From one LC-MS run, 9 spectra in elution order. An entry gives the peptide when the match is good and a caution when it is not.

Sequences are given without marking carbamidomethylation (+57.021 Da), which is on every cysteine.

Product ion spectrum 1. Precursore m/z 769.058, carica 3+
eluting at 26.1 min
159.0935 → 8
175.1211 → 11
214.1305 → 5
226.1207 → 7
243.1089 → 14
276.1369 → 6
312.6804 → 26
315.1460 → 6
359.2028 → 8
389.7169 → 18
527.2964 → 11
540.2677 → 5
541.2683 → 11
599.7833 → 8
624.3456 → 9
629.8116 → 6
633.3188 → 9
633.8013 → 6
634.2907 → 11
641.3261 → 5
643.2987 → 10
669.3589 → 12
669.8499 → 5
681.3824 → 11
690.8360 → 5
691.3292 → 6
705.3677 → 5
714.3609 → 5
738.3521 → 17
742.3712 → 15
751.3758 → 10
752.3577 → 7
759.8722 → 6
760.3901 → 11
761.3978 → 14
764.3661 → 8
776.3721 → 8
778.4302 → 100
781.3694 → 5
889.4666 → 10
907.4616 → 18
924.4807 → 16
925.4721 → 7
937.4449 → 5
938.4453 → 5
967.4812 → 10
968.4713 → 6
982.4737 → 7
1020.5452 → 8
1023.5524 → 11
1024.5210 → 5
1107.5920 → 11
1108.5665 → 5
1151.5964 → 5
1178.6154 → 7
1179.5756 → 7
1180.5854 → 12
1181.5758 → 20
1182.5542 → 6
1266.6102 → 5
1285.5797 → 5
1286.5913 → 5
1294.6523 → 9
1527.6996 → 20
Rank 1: GRPGLCTPQCASLEPGPPAPSR (prob. 0.99)
Matched intensity: 57% | Order not fixed by the main ion series: G1-R2, P3-C6, P8-Q9, P20-S21
Ion assignments: 175.1211 y(1); 359.2028 y(3); 527.2964 y(5); 624.3456 y(6); 312.6804 y(6)^2; 681.3824 y(7); 778.4302 y(8); 389.7169 y(8)^2; 907.4616 y(9); 1020.5452 y(10); 1107.5920 y(11); 1178.6154 y(12); 214.1305 b(2); 641.3261 b(6); 742.3712 b(7); 967.4812 b(9); 599.7833 b(11)^2; 1285.5797 b(12); 643.2987 b(12)^2; 1527.6996 b(14); 764.3661 b(14)^2; 938.4453 b(18)^2; 761.3978 y(8)-17; 889.4666 y(9)-18; 634.2907 b(12)-18^2; 690.8360 b(13)-18^2; 691.3292 b(13)-17^2; 226.1207 PQ internal; 1286.5913 b(12) M+1

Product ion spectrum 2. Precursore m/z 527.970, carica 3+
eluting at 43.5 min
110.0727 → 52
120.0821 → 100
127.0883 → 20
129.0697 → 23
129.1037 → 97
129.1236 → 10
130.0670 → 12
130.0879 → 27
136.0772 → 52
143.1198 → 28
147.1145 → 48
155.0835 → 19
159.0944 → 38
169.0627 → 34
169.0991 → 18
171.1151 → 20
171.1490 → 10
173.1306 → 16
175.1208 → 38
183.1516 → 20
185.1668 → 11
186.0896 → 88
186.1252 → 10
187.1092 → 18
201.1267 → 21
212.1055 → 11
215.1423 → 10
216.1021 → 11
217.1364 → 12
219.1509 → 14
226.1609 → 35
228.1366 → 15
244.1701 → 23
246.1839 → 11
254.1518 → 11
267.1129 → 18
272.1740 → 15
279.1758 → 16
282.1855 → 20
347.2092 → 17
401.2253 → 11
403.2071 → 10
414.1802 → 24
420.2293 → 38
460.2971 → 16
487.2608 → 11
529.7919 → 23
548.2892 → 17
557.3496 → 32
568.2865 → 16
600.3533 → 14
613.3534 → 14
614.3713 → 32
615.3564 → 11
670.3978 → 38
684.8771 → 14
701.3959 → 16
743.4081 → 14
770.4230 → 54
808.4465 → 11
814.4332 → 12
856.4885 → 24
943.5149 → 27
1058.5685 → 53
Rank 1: GQLPKPFAEGPLATR (prob. 0.99)
Matched intensity: 33% | Order not fixed by the main ion series: G1-Q2, L3-K5, P6-F7, A13-T14
Ion assignments: 175.1208 y(1); 347.2092 y(3); 460.2971 y(4); 557.3496 y(5); 279.1758 y(5)^2; 614.3713 y(6); 743.4081 y(7); 814.4332 y(8); 1058.5685 y(10); 529.7919 y(10)^2; 186.0896 b(2); 943.5149 y(9)-18; 169.0627 b(2)-17; 254.1518 b(5)-17^2; 282.1855 PLA internal; 120.0821 immonium F

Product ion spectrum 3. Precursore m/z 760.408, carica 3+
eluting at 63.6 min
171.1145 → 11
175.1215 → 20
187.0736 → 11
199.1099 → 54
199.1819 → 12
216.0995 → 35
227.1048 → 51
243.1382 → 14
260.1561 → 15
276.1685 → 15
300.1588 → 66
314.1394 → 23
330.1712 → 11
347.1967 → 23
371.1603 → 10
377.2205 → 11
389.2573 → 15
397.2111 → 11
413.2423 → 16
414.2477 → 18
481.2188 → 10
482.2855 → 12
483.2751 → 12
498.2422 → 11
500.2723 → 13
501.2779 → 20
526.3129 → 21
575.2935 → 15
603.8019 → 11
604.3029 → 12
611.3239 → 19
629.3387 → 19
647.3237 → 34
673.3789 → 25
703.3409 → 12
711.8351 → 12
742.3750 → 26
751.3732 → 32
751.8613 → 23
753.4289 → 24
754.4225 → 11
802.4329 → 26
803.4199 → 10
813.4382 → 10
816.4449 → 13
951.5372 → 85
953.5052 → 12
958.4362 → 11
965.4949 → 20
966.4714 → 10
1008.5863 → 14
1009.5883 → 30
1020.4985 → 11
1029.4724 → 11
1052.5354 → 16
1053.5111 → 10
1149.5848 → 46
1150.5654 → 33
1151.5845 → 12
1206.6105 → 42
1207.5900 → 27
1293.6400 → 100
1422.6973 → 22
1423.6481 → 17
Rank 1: LLEENETEAVTVPTPSPTPVR (prob. 0.90)
Matched intensity: 14% | Order not fixed by the main ion series: L1-E8, V10-V12, P13-T14, P15-V20
Ion assignments: 175.1215 y(1); 753.4289 y(7); 377.2205 y(7)^2; 951.5372 y(9); 958.4362 b(8); 1029.4724 b(9); 276.1685 y(5)-18^2; 953.5052 y(18)-18^2; 199.1819 a(2)

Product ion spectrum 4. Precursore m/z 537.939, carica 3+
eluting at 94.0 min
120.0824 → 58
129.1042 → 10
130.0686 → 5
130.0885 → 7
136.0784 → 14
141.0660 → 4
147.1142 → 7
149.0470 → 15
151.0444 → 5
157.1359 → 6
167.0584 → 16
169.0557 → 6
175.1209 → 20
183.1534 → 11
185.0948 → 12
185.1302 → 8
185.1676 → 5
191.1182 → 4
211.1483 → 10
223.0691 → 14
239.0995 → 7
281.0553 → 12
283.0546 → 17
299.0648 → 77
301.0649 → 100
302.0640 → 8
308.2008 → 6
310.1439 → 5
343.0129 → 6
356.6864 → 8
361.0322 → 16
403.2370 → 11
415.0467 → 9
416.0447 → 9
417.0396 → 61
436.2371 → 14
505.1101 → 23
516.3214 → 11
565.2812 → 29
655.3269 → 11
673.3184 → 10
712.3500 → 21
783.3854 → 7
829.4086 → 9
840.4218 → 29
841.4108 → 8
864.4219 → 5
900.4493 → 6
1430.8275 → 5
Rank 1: DPPIYSVGAFENFR (prob. 0.99)
Matched intensity: 32% | Order not fixed by the main ion series: D1-P3, I4-S6, N12-F13
Ion assignments: 175.1209 y(1); 436.2371 y(3); 565.2812 y(4); 712.3500 y(5); 783.3854 y(6); 840.4218 y(7); 310.1439 b(3); 673.3184 b(6); 829.4086 b(8); 900.4493 b(9); 655.3269 b(6)-18; 185.0948 a(2); 308.2008 PPI internal; 120.0824 immonium F; 136.0784 immonium Y

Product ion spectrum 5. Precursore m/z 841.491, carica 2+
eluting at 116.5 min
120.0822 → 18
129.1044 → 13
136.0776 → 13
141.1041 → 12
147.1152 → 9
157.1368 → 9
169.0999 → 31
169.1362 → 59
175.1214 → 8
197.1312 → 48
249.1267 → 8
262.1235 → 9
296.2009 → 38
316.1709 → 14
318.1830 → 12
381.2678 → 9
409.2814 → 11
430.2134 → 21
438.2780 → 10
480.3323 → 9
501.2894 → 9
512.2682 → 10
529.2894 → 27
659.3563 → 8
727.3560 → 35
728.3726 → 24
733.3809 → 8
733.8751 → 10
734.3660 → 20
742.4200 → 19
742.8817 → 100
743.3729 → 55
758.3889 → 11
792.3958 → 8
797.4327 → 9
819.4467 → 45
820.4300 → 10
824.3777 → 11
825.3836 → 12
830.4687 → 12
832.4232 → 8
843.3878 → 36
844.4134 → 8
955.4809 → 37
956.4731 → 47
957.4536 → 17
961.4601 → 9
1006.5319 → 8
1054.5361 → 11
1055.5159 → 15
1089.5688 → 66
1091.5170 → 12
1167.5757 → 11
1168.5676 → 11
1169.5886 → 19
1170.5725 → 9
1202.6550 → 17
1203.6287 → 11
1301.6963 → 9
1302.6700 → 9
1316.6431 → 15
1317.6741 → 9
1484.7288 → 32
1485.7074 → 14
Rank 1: LAPVVIPAQFLEEQK (prob. 0.90)
Matched intensity: 10% | Order not fixed by the main ion series: L1-V4, P7-Q14
Ion assignments: 147.1152 y(1); 1089.5688 y(9); 1202.6550 y(10); 1301.6963 y(11); 120.0822 immonium F

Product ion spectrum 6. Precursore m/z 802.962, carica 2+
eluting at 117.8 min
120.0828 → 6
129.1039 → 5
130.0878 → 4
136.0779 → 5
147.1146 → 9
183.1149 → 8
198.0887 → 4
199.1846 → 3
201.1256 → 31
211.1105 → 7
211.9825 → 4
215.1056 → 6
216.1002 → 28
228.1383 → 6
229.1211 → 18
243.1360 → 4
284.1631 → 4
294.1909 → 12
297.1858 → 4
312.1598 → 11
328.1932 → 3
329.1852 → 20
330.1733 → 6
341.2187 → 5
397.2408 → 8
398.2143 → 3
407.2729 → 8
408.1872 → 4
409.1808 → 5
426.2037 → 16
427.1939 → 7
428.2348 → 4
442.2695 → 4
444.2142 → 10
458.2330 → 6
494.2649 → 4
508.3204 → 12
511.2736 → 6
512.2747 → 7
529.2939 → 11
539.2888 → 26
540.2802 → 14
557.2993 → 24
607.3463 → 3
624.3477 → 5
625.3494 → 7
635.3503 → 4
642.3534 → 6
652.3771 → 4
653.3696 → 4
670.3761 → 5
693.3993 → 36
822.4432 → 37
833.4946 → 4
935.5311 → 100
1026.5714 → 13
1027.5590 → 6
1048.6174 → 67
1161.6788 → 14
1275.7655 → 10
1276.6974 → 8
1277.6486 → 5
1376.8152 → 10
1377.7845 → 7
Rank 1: INTDLLPTSYQLVK (prob. 0.90)
Matched intensity: 57% | Order not fixed by the main ion series: I1-N2, P7-V13
Ion assignments: 147.1146 y(1); 935.5311 y(8); 1048.6174 y(9); 1377.7845 y(12); 228.1383 b(2); 329.1852 b(3); 444.2142 b(4); 557.2993 b(5); 670.3761 b(6); 129.1039 y(1)-18; 130.0878 y(1)-17; 211.1105 b(2)-17; 312.1598 b(3)-17; 426.2037 b(4)-18; 427.1939 b(4)-17; 539.2888 b(5)-18; 540.2802 b(5)-17; 652.3771 b(6)-18; 198.0887 NT-18 internal; 201.1256 DL-28 internal; 216.1002 NT internal; 229.1211 DL internal; 136.0779 immonium Y

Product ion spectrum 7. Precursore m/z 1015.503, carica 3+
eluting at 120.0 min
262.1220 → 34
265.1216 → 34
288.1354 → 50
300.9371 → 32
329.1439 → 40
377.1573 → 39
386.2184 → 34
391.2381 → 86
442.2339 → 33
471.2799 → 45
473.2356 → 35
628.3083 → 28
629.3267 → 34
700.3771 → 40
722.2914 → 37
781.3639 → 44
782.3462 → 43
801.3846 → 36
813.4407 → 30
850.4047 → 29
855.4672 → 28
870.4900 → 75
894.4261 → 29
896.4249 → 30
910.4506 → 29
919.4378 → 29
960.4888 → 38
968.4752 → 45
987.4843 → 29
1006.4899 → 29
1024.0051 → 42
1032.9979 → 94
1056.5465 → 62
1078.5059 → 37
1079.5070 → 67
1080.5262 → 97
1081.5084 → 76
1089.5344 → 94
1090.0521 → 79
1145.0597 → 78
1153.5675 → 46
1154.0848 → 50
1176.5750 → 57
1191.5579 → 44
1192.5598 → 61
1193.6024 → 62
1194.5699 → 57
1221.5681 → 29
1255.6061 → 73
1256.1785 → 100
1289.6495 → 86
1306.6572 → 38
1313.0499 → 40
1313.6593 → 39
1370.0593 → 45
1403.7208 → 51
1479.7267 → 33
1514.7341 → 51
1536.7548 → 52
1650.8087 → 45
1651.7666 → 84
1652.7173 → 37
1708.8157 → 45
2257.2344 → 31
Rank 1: GTFNDGFQIEVQGHTDELWGLATHPFK (prob. 0.90)
Matched intensity: 28% | Order not fixed by the main ion series: G1-D5, G6-F7, V11-Q12, G13-H14, T15-L18, W19-G20, T23-K27
Ion assignments: 629.3267 y(5); 700.3771 y(6); 813.4407 y(7); 1056.5465 y(9); 1514.7341 y(13); 1708.8157 y(15); 968.4752 y(17)^2; 1032.9979 y(18)^2; 1089.5344 y(19)^2; 1153.5675 y(20)^2; 1255.6061 y(22)^2; 1024.0051 y(18)-18^2; 1080.5262 y(19)-18^2; 1145.0597 y(20)-17^2; 288.1354 b(3)-18

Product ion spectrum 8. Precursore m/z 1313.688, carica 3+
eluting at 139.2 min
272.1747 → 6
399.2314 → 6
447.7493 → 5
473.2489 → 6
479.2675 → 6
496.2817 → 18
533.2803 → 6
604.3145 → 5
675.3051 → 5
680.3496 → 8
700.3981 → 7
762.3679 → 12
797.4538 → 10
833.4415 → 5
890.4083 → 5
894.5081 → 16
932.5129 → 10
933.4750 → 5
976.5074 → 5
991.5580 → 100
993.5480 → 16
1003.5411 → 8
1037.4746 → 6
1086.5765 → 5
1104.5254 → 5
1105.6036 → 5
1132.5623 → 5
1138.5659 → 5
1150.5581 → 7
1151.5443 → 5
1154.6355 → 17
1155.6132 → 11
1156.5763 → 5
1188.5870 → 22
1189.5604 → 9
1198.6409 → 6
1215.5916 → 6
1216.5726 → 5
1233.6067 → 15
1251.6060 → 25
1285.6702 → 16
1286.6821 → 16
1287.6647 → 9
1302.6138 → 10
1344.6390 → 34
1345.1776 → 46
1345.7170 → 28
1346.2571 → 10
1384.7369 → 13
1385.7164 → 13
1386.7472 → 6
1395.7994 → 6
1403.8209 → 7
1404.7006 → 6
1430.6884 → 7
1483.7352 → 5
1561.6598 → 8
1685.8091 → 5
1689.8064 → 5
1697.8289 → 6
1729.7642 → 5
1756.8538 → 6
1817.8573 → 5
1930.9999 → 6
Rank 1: SGALGSSQSDFLTPPVGGAPWAVATTVVMYPPPPPPPHR (prob. 0.60); or none of these (prob. 0.40)
Ion assignments: 700.3981 y(6); 797.4538 y(7); 399.2314 y(7)^2; 894.5081 y(8); 991.5580 y(9); 496.2817 y(9)^2; 1154.6355 y(10); 1285.6702 y(11); 1384.7369 y(12); 1105.6036 y(20)^2; 473.2489 b(6); 890.4083 b(10); 1037.4746 b(11); 1150.5581 b(12); 1251.6060 b(13); 1386.7472 y(27)-17^2; 1233.6067 b(13)-18; 479.2675 PPVGGA internal; 1286.6821 y(11) M+1

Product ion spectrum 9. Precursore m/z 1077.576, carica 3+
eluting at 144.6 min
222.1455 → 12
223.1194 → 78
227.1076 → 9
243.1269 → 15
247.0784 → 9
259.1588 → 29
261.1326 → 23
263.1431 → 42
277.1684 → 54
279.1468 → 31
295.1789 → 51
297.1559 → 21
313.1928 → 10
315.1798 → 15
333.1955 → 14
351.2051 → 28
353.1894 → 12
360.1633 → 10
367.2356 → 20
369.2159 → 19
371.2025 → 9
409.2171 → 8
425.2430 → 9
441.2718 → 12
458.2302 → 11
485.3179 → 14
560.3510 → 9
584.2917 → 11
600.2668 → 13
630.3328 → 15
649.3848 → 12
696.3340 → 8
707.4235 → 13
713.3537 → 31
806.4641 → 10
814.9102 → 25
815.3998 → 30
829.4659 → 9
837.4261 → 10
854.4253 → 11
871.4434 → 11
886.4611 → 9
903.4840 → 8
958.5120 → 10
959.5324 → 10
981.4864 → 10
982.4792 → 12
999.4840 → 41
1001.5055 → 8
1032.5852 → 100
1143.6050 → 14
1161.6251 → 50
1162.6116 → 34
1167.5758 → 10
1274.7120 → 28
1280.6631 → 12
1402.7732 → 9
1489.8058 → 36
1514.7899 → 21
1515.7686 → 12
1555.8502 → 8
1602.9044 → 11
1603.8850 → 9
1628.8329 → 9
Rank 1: SPSDVNISAQPALSNFISQLEPEVFNSLVK (prob. 0.90)
Matched intensity: 36% | Order not fixed by the main ion series: S1-N6, S8-Q10, P11-A12, S14-F16, P22-V24, N26-K30
Ion assignments: 560.3510 y(5); 707.4235 y(6); 1032.5852 y(9); 1161.6251 y(10); 1274.7120 y(11); 1402.7732 y(12); 1489.8058 y(13); 1602.9044 y(14); 600.2668 b(6); 713.3537 b(7); 999.4840 b(10); 1167.5758 b(12); 1280.6631 b(13); 1143.6050 y(10)-18; 1514.7899 y(28)-18^2; 696.3340 b(7)-17; 369.2159 PALS internal; 458.2302 SQLE internal; 630.3328 PALSNF internal

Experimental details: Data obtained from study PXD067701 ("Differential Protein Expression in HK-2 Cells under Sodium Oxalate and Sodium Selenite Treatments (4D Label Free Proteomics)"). The specimen is from Homo sapiens. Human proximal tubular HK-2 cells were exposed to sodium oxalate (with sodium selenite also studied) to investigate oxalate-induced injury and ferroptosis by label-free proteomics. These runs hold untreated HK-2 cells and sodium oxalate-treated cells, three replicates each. Experimental condition: strain: HK-2; material: cells. Digestion of the proteins employed trypsin. Acquisition details: instrument Q Exactive, fragmentation HCD.